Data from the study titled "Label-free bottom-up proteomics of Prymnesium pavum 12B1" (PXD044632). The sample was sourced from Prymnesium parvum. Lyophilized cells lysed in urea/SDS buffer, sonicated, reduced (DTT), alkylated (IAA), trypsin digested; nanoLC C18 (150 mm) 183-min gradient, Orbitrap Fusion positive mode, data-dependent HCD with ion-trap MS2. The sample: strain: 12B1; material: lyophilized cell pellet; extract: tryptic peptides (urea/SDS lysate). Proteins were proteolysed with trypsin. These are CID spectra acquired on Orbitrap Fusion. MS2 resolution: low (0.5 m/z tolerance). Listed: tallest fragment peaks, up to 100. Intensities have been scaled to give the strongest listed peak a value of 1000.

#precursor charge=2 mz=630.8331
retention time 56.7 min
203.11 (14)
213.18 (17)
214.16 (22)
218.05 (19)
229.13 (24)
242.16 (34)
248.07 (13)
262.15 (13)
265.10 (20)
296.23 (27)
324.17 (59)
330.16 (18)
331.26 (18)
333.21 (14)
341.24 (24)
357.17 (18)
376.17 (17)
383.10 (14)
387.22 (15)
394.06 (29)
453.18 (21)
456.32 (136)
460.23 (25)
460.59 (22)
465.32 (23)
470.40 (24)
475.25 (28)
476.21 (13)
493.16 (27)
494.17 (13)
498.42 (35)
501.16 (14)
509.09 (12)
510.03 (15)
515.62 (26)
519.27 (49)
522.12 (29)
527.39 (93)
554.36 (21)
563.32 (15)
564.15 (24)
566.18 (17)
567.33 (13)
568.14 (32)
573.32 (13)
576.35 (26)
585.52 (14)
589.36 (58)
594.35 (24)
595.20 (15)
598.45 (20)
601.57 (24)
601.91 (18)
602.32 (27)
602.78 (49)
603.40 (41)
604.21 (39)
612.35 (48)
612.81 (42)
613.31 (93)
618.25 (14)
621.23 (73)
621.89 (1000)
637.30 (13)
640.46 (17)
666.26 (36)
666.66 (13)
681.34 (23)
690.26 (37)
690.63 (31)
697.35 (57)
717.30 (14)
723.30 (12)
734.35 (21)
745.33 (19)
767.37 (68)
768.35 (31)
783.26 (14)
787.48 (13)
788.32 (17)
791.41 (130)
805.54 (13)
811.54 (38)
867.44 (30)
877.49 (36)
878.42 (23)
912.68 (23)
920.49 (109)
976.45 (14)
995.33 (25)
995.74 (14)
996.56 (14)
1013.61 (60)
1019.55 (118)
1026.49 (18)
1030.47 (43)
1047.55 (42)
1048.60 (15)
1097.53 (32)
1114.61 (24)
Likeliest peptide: QLVETTEELAK 99%
Theoretical neutral mass: 1259.6609 Da
Precursor mass error: -7.3 ppm
Matched intensity: 41%
Bonds covered: 5 of 10
Taxon: Prymnesium parvum
Residues whose order the peaks leave open: Q1-L2, E8-K11
Identified fragments: {"a(2)": 214.16, "b(2)": 242.16, "b(3)-NH3": 324.17, "b(3)": 341.24, "b(4)-NH3": 453.18, "y(4)": 460.23, "b(4)": 470.40, "b(5)-NH3": 554.36, "y(5)": 589.36, "precursor-H2O²⁺": 621.89, "y(7)": 791.41, "y(8)": 920.49, "y(9)": 1019.55, "b(10)-NH3": 1097.53}